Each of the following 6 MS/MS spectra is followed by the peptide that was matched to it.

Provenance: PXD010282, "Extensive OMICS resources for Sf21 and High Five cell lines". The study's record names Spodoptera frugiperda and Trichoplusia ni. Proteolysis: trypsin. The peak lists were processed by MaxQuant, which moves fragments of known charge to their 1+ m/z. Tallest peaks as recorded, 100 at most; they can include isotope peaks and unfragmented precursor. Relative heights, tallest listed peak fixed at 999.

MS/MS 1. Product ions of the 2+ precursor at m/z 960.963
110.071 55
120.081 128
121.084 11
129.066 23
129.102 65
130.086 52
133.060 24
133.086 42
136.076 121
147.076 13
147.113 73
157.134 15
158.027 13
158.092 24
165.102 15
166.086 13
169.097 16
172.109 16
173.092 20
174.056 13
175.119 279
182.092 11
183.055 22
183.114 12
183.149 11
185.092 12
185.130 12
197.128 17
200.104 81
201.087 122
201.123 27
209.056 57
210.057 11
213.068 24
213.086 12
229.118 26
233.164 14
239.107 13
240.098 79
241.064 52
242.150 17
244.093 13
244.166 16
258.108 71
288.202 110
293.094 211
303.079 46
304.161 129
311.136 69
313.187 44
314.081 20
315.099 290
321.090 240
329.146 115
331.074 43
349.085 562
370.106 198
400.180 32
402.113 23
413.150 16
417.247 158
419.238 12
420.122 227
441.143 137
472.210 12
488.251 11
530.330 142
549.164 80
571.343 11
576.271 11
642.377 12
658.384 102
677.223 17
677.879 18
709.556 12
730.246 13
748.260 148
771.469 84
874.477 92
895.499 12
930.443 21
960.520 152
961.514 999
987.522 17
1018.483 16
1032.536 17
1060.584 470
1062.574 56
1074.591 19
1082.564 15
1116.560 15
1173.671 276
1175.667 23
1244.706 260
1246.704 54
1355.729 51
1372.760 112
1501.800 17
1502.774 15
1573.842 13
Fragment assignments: 158.092 y1-NH3; 174.056 b1; 175.119 y1; 304.161 y2; 402.113 b3-H2O; 420.122 b3; 549.164 b4; 658.384 y5; 677.879 y12-H2O^2; 1355.729 y12-NH3; 1372.760 y12; 1501.800 y13
Candidate: [Acetyl]-MDMETAERAVSLLQER
Confidence in the match: 90%
Mods: acetylation on the N-terminus
Formula: C78H133N23O29S2
Intensity explained: 14%
Bond coverage: 6 of 15
Protein: SFRICE_032056 (SFRICE_032056, A0A2H1WUE7)
Residues the ladder does not order: D2-M3, T5-S11, L12-Q14

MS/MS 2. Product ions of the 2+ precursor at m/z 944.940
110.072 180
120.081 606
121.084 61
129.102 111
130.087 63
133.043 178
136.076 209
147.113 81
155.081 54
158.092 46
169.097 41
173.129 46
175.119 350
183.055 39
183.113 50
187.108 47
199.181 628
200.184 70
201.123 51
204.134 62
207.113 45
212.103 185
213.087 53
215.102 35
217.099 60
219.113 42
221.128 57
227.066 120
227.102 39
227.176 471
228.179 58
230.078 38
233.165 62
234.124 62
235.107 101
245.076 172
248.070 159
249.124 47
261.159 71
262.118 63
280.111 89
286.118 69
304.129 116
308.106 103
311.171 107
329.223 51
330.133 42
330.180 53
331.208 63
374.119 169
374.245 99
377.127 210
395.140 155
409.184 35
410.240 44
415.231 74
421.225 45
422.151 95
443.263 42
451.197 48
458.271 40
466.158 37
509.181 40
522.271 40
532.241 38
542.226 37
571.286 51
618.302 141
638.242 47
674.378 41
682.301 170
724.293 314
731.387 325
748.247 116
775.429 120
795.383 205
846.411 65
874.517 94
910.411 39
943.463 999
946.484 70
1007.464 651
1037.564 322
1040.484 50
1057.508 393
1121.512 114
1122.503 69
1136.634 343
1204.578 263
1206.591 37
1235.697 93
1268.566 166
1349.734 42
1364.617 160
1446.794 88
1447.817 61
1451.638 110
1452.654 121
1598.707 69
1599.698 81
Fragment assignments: 120.081 immonium F; 121.084 immonium F M+1; 133.043 immonium C(cam); 158.092 y1-NH3; 175.119 y1; 199.181 a2; 200.184 a2 M+1; 227.176 b2; 228.179 b2 M+1; 374.245 b3; 377.127 internal-FSC[Carbamidomethyl]-H2O; 395.140 internal-FSC[Carbamidomethyl]; 421.225 y3; 422.151 internal-C[Carbamidomethyl]FN; 443.263 b4-H2O; 458.271 y4-CH4SO; 509.181 internal-SC[Carbamidomethyl]FN; 522.271 y4; 618.302 y5-CH4SO; 682.301 y5; 731.387 y6-CH4SO; 795.383 y6; 846.411 y7-CH4SO; 910.411 y7; 943.463 y8-CH4SO; 1007.464 y8; 1057.508 y9-CH4SO; 1121.512 y9; 1204.578 y10-CH4SO; 1268.566 y10; 1364.617 y11-CH4SO; 1451.638 b12-NH3; 1598.707 y13-CH4SO; 1599.698 y13-CH4SO M+1
Candidate: IIFSC[Carbamidomethyl]FNPDIC[Carbamidomethyl]TM[Oxidation]VR
Confidence in the match: 99%
Mods: carbamidomethylation on C5, carbamidomethylation on C11 and oxidation on M13
Formula: C82H129N21O24S3
Intensity explained: 56%
Bond coverage: 11 of 14
Residues the ladder does not order: S4-C5, M13-V14

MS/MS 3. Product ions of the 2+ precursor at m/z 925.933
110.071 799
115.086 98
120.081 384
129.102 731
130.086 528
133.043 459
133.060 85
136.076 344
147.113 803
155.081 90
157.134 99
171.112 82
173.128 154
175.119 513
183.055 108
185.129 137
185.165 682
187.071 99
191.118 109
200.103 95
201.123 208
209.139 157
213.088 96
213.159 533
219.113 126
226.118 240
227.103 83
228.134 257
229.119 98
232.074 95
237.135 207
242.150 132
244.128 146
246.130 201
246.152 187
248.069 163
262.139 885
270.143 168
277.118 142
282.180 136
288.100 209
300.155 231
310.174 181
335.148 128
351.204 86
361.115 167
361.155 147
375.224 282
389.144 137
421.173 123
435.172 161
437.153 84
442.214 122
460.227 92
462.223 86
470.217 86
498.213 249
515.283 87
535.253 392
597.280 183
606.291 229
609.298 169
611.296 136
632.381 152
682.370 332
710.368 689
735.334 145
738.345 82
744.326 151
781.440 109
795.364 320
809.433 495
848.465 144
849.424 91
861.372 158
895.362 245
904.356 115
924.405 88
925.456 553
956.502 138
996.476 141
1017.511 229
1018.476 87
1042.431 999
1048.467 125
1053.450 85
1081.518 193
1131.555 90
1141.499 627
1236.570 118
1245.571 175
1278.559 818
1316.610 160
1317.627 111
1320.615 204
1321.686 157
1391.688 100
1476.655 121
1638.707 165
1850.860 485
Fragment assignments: 110.071 immonium H; 120.081 immonium F; 129.102 y1-H2O; 130.086 y1-NH3; 133.043 immonium C(cam); 147.113 y1; 173.128 internal-LS-CO; 185.165 a2; 201.123 internal-LS; 209.139 internal-HV-CO; 213.159 b2; 229.119 internal-ID; 232.074 internal-AC[Carbamidomethyl]; 237.135 internal-HV; 244.128 y2-H2O; 248.069 internal-SC[Carbamidomethyl]; 262.139 y2; 282.180 b3-H2O; 361.115 internal-C[Carbamidomethyl]EA; 361.155 internal-LSC[Carbamidomethyl]; 375.224 y3; 442.214 b4-H2O; 460.227 b4; 498.213 internal-SC[Carbamidomethyl]LH; 535.253 y4; 606.291 y5; 682.370 a6; 710.368 b6; 735.334 y6; 781.440 a7; 795.364 b13^2; 809.433 b7; 895.362 y7; 956.502 b8; 1042.431 y8; 1141.499 y9; 1245.571 b10; 1278.559 y10; 1316.610 b11; 1476.655 b12; 1638.707 y13; 1850.860 parent
Candidate: VLSC[Carbamidomethyl]LHVFC[Carbamidomethyl]EAC[Carbamidomethyl]IDK
Confidence in the match: 99%
Mods: carbamidomethylation on C4, carbamidomethylation on C9 and carbamidomethylation on C12
Formula: C79H127N21O24S3
Intensity explained: 63%
Bond coverage: 12 of 14
Residues the ladder does not order: V1-L2, S3-C4

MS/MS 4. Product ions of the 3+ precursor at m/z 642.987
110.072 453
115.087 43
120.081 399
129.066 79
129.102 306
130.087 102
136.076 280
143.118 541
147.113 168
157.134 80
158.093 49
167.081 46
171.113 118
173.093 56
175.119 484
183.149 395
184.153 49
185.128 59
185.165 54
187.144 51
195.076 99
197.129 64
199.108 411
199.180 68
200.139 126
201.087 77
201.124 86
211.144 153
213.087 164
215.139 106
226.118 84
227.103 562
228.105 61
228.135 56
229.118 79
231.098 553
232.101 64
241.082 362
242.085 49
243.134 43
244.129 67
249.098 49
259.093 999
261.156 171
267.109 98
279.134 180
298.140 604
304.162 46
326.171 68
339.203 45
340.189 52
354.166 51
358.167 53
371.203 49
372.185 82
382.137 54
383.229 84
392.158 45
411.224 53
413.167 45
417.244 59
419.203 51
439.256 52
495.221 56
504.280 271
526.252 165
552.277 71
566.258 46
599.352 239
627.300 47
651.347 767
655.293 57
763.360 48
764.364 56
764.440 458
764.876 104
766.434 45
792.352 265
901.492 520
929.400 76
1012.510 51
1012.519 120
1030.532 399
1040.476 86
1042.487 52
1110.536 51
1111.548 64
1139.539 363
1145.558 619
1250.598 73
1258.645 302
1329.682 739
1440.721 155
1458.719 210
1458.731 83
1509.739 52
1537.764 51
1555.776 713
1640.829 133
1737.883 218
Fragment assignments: 110.072 immonium H; 120.081 immonium F; 157.134 internal-AL-CO; 158.093 y1-NH3; 173.093 internal-EA-CO; 175.119 y1; 183.149 internal-IP-CO; 184.153 internal-IP-CO M+1; 185.128 internal-AL; 199.108 internal-PE-CO; 201.087 internal-EA; 201.124 internal-SL; 211.144 internal-IP; 215.139 internal-EI-CO; 227.103 internal-PE; 228.105 internal-PE M+1; 229.118 internal-LD; 231.098 a2; 232.101 a2 M+1; 241.082 b2-H2O; 242.085 b2-H2O M+1; 243.134 internal-EI; 244.129 y4-NH3^2; 249.098 internal-EH-H2O; 259.093 b2; 267.109 internal-EH; 298.140 internal-PEA; 304.162 y2; 340.189 internal-EIP; 354.166 b3-H2O; 382.137 internal-DEH; 411.224 internal-IPEA; 417.244 y3; 495.221 internal-LDEH; 504.280 y4; 526.252 internal-PEALD; 651.347 y5; 655.293 internal-PEALDE; 901.492 y7; 1012.519 y8-H2O; 1030.532 y8; 1145.558 y9; 1258.645 y10; 1329.682 y11; 1440.721 y12-H2O; 1458.719 y12; 1537.764 y13-H2O; 1555.776 y13
Candidate: EEIPEALDEHLFSLER
Confidence in the match: 99%
Mods: none
Formula: C85H131N21O30
Intensity explained: 66%
Bond coverage: 13 of 15
Residues the ladder does not order: H10-L11

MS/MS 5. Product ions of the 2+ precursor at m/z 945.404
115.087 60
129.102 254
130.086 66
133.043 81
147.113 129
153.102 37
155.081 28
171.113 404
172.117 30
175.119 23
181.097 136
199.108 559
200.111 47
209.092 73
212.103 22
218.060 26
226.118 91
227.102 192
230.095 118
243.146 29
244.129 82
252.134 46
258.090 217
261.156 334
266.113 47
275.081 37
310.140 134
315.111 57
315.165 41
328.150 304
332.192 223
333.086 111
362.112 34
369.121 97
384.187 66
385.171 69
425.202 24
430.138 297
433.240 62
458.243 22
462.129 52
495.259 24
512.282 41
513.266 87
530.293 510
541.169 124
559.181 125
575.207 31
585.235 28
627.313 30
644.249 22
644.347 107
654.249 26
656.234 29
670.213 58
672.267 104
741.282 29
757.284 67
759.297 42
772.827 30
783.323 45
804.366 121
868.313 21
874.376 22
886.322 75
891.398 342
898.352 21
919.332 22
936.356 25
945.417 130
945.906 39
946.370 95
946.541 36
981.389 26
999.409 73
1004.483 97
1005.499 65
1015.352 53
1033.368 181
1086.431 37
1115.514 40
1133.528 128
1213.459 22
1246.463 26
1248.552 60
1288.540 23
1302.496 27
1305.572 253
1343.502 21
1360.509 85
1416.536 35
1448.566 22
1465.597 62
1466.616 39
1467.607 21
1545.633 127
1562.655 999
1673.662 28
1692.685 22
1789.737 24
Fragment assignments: 129.102 y1-H2O; 130.086 y1-NH3; 133.043 immonium C(cam); 147.113 y1; 171.113 a2; 172.117 a2 M+1; 181.097 b2-H2O; 199.108 b2; 200.111 b2 M+1; 209.092 internal-PE-H2O; 212.103 internal-NP; 218.060 internal-C[Carbamidomethyl]G; 227.102 internal-PE; 230.095 internal-PC[Carbamidomethyl]-CO; 243.146 y2-H2O; 244.129 y2-NH3; 258.090 internal-PC[Carbamidomethyl]; 261.156 y2; 275.081 internal-C[Carbamidomethyl]N; 310.140 b3-H2O; 315.111 internal-PC[Carbamidomethyl]G; 315.165 y3-NH3; 328.150 b3; 332.192 y3; 333.086 internal-C[Carbamidomethyl]GD; 362.112 internal-SC[Carbamidomethyl]N; 384.187 internal-NPTA; 425.202 b4; 430.138 internal-PC[Carbamidomethyl]GD; 433.240 y4; 462.129 internal-C[Carbamidomethyl]GDE; 512.282 y5-H2O; 513.266 y5-NH3; 530.293 y5; 559.181 internal-PC[Carbamidomethyl]GDE; 585.235 b5; 627.313 y6-NH3; 656.234 internal-PEPC[Carbamidomethyl]GD; 672.267 internal-PC[Carbamidomethyl]GDEL; 757.284 b7; 772.827 y14-H2O^2; 804.366 y7; 868.313 b8-H2O; 874.376 y8-NH3; 886.322 b8; 891.398 y8; 981.389 b9-H2O; 999.409 b9; 1004.483 y9; 1086.431 b10; 1115.514 y10-H2O; 1133.528 y10; 1246.463 b11; 1248.552 y11; 1288.540 y12-NH3; 1305.572 y12; 1360.509 b12; 1448.566 y13-NH3; 1465.597 y13; 1545.633 y14-NH3; 1562.655 y14
Candidate: TPEPC[Carbamidomethyl]GDELSC[Carbamidomethyl]NPTANK
Confidence in the match: 98%
Mods: carbamidomethylation on C5 and carbamidomethylation on C11
Formula: C75H120N22O31S2
Intensity explained: 80%
Bond coverage: 15 of 16
Residues the ladder does not order: T1-P2

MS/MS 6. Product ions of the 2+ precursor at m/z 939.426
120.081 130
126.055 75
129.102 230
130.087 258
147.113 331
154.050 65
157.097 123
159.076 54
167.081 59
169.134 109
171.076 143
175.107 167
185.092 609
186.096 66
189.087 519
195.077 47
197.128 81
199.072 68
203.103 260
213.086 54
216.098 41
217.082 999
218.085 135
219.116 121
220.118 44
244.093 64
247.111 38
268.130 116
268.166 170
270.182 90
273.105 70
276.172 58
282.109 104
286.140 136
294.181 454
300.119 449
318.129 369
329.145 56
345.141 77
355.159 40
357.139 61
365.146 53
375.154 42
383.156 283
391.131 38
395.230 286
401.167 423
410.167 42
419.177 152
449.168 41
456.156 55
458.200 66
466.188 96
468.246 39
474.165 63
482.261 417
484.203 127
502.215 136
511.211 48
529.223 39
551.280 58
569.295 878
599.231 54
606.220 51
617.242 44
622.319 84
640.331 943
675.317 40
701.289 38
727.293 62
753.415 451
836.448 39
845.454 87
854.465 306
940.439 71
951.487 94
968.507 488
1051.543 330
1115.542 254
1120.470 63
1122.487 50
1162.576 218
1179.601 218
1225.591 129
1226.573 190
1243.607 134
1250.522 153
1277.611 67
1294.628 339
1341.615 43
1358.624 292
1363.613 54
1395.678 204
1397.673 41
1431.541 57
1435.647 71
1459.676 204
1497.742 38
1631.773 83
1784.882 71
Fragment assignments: 120.081 immonium F; 129.102 y1-H2O; 130.087 y1-NH3; 147.113 y1; 159.076 internal-AS; 175.107 internal-TT-CO; 185.092 internal-TT-H2O; 186.096 internal-TT-H2O M+1; 189.087 a2; 199.072 b2-H2O; 203.103 internal-TT; 216.098 internal-NT; 217.082 b2; 218.085 b2 M+1; 244.093 internal-DQ; 276.172 y2-H2O; 294.181 y2; 300.119 b3-H2O; 318.129 b3; 345.141 internal-TDQ; 391.131 internal-DQM[Oxidation]; 395.230 y3; 401.167 b4-H2O; 419.177 b4; 482.261 y4; 502.215 b5-H2O; 551.280 y5-H2O; 569.295 y5; 617.242 b6-H2O; 622.319 y6-H2O; 640.331 y6; 753.415 y7; 836.448 y8-H2O; 854.465 y8; 951.487 y9-NH3; 968.507 y9; 1051.543 y10-CH4SO; 1115.542 y10; 1179.601 y11-CH4SO; 1225.591 y11-H2O; 1226.573 y11-NH3; 1243.607 y11; 1294.628 y12-CH4SO; 1358.624 y12; 1395.678 y13-CH4SO; 1459.676 y13
Candidate: SETTTDQM[Oxidation]NTLASSTFK
Confidence in the match: 99%
Mods: oxidation on M8
Formula: C76H124N20O33S
Intensity explained: 75%
Bond coverage: 15 of 16
Residues the ladder does not order: S1-E2